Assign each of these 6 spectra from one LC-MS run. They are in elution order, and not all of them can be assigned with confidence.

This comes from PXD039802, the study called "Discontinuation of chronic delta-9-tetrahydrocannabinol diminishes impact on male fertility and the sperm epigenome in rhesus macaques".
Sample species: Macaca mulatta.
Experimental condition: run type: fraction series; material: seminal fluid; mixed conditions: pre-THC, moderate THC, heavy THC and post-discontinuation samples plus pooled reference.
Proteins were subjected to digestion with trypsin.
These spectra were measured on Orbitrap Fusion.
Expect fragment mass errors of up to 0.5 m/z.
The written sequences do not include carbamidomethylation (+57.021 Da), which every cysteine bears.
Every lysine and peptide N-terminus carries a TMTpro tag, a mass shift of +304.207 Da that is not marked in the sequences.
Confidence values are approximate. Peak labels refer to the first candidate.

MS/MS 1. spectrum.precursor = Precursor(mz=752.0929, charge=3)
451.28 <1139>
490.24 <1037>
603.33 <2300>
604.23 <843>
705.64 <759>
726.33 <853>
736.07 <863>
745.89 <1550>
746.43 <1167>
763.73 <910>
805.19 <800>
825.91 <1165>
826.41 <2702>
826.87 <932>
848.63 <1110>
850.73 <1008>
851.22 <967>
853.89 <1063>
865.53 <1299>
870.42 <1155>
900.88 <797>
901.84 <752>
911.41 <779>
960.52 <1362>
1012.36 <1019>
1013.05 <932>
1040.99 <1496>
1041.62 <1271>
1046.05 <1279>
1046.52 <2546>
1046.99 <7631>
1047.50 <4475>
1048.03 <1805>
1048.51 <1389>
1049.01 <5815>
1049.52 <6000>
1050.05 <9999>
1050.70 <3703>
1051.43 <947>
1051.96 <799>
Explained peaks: y1 +K 451.28; y5 960.52; y9 2+ 705.64; y12 2+ +PSG 825.91; b2 +GQ 490.24; b3 +L 603.33; prec-H2O 3+ 745.89; b3 13C 604.23
Best hit: GQLPSGSSQFPQRQK selected as M+1 (possible)

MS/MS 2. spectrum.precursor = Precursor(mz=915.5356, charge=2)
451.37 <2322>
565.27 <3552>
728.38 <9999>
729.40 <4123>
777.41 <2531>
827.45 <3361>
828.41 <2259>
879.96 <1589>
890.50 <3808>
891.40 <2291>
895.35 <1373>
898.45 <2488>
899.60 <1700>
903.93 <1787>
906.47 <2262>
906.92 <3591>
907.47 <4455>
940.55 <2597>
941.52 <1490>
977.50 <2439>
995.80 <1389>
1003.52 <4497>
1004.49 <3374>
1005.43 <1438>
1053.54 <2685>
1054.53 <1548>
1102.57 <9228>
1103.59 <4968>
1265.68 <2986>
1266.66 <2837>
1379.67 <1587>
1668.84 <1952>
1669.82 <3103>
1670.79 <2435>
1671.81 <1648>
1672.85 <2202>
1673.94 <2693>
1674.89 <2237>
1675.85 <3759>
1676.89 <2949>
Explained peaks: y1 +K 451.37; y2 +N 565.27; y3 +Y 728.38; y4 +V 827.45; y5 +L 940.55; y6 +L 1053.54; b4 777.41; b5 +L 890.50; b6 +L 1003.52; b7 +V 1102.57; b8 +Y 1265.68; b9 +N 1379.67; prec-H2O 2+ 906.92; prec-NH3 2+ 907.47; y3 13C 729.40; y4 13C 828.41; b5 13C 891.40; y5 13C 941.52; b6 13C 1004.49; y6 13C 1054.53; b7 13C 1103.59; b8 13C 1266.66
Best hit: TQNELLVYNK (confident)

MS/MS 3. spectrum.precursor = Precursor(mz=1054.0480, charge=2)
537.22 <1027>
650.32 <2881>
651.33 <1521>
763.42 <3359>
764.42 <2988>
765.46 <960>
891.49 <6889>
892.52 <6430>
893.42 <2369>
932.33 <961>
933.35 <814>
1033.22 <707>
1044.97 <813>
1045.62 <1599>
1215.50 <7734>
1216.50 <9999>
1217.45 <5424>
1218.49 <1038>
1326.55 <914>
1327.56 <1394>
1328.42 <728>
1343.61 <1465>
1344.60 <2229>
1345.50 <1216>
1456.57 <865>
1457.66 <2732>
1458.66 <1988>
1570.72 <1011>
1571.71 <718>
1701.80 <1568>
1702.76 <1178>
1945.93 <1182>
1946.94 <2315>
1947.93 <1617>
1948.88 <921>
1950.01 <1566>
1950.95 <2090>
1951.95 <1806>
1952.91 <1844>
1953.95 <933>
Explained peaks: y8 932.33; y11 +PGE 1215.50; y12 +Q 1343.61; y13 +L 1456.57; b2 +TM 537.22; b3 +L 650.32; b4 +L 763.42; b5 +Q 891.49; b7 +PG 1045.62; y12-NH3 1326.55; b3 13C 651.33
Best hit: TMLLQPGESLGSYSYR selected as M+1 (likely)

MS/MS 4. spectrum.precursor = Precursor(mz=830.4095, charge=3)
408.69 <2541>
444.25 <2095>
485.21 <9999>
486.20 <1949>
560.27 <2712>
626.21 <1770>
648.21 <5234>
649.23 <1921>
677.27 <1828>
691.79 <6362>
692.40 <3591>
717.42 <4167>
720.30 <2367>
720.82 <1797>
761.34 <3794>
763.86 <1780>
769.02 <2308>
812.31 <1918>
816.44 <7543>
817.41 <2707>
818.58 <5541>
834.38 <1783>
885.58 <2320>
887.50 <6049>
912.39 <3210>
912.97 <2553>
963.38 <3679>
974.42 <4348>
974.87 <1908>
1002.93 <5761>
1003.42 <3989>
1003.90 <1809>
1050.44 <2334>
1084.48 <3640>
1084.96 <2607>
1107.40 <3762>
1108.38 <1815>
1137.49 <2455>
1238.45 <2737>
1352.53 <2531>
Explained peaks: y3 +YFR 485.21; y4 +Y 648.21; y5 +L 761.34; y7 +N[+0.9840]S 963.38; y8 +S 1050.44; y9 +G 1107.40; y10 +M 1238.45; y11 +N 1352.53; y11 2+ 677.27; b5 717.42; b6 +V 816.44; b6 2+ 408.69; b7 +A 887.50; b7 2+ 444.25; b8 +S 974.42; b9 +Y 1137.49; b10 2+ +N 626.21; b11 2+ +M 691.79; b12 2+ +G 720.30; b13 2+ +S 763.86; b17 2+ 1002.93; b18 2+ +Y 1084.48; b14-H2O 2+ 812.31; b16-H2O 2+ 912.39; y3 13C 486.20; y4 13C 649.23; b6 13C 817.41; y9 13C 1108.38
Best hit: AAQAAVASYNMGSN[+0.9840]SLYYFR (probable)

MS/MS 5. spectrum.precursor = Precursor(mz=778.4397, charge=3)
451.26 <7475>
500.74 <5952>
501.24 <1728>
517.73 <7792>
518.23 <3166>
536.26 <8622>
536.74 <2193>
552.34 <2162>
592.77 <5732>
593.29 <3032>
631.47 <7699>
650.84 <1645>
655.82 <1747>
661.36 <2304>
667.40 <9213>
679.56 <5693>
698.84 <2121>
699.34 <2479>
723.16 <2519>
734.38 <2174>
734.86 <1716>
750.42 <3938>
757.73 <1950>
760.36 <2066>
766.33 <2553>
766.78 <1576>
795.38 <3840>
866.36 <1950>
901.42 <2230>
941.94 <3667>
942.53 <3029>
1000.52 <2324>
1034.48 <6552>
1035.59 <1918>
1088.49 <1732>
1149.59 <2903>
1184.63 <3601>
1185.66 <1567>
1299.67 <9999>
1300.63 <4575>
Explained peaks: y1 +K 451.26; y2 +T 552.34; y4 +QN[+0.9840] 795.38; y5 +A 866.36; y7 +PA 1034.48; y7 2+ 517.73; y8 +D 1149.59; b5 901.42; b6 +V 1000.52; b8 +AL 1184.63; b8 2+ 592.77; b9 +D 1299.67; b9 2+ 650.84; b10 2+ +P 699.34; b11 2+ +A 734.38; b15 2+ 941.94; y3 or y10 2+ 667.40; y7 13C 1035.59; b8 13C 1185.66; b9 13C 1300.63
Best hit: EIPAWVALDPAAQN[+0.9840]TK (probable); else EIPAWVALDPAAQ[+0.9840]NTK (unlikely)
Too few site-determining ions to place the modification firmly.

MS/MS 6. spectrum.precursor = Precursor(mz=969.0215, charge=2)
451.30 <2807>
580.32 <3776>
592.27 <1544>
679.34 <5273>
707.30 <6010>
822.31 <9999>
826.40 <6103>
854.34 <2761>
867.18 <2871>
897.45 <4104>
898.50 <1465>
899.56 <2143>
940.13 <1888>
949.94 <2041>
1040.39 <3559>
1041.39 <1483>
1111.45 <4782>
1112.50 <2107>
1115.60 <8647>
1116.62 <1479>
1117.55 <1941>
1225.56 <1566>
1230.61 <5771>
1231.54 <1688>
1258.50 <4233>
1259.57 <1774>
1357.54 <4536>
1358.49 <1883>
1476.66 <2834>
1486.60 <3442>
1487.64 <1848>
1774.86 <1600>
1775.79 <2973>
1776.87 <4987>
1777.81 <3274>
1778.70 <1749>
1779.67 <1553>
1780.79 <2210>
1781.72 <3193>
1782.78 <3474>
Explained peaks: y1 +K 451.30; y2 +E 580.32; y3 +V 679.34; y4 +F 826.40; y5 +A 897.45; y7 +FA 1115.60; y8 +N[+0.9840] 1230.61; y10 +MD 1476.66; b3 +GVM 592.27; b4 +D 707.30; b5 +N[+0.9840] 822.31; b7 +FA 1040.39; b8 +A 1111.45; b9 +F 1258.50; b10 +V 1357.54; b11 +E 1486.60; y5 13C 898.50; b7 13C 1041.39; b8 13C 1112.50; y7 13C 1116.62; y8 13C 1231.54; b9 13C 1259.57; b10 13C 1358.49; b11 13C 1487.64
Best hit: GVMDN[+0.9840]FAAFVEK (confident)